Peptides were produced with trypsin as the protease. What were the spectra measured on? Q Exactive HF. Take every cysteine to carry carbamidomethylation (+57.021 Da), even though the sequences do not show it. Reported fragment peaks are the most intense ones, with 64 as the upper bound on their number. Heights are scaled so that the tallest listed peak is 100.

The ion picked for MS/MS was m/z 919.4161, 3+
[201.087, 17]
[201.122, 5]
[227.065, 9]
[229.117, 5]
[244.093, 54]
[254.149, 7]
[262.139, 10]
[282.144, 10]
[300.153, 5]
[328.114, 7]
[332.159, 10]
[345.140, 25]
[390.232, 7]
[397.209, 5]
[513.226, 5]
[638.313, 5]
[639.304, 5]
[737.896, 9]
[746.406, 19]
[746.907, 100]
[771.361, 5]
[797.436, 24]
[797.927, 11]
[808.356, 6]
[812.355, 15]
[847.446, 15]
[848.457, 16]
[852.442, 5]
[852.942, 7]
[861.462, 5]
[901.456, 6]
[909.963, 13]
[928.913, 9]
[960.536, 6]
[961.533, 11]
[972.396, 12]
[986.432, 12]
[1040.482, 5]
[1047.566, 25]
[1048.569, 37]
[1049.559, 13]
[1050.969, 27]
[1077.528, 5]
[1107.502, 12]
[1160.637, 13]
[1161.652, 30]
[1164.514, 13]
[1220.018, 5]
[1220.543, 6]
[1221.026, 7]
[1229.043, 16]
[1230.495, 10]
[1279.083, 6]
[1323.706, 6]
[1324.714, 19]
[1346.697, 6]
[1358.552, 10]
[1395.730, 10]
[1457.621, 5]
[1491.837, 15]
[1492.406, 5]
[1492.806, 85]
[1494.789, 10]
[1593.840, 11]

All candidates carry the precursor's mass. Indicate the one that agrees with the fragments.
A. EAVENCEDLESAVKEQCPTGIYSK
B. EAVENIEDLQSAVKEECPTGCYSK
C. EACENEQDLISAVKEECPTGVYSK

B (EAVENIEDLQSAVKEECPTGCYSK).

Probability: 0.99
Identified fragments:
ion	m/z
y3	397.209
y7	812.355
y8	972.396
y10	1230.495
y11	1358.552
y12	1457.621
y14 2+	808.356
y16 2+	928.913
y17 2+	986.432
y18 2+	1050.969
y19 2+	1107.502
y20 2+	1164.514
y21 2+	1229.043
b2	201.087
b3	300.153
y21-NH3 2+	1220.543
b3-H2O	282.144
b6-H2O	638.313
b6-NH3	639.304
Probable co-eluting peptide: DQTPAYLSLSQELKDK/2 at m/z 918.47, with b2 244.093, y2 262.139, b3 345.140, y3 390.232, b5 513.226, y7 847.446, y8 960.536, y9 1047.566, y11 1323.706